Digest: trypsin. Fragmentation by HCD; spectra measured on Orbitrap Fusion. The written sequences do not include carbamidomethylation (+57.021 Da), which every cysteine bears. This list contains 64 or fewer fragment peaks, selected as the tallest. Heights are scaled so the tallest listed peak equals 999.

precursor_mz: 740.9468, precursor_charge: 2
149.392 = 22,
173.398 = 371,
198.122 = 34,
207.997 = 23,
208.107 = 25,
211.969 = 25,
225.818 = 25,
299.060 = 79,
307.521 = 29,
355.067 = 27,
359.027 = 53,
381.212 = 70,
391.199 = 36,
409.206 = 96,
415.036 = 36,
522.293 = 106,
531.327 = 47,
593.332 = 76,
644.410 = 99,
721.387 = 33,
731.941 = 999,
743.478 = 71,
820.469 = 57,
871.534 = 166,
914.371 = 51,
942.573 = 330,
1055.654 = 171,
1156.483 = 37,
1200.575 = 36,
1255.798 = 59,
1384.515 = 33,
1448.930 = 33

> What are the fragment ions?
y5: 531.327
y6 +I: 644.410
y7 +V: 743.478
y8 +Q: 871.534
y9 +A: 942.573
y10 +L: 1055.654
b2-H2O: 208.107
b4-NH3: 409.206
b5-NH3: 522.293
b6-NH3: 593.332
b7-NH3: 721.387
b8-NH3: 820.469
a2: 198.122
p-H2O^2+: 731.941

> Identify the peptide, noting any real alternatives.
QPSILAQVITAALR
Est. probability: 0.99

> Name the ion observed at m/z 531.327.
m/z: 531.327 | Ion: y5 | Description: the last 5 residues (TAALR), charge 1+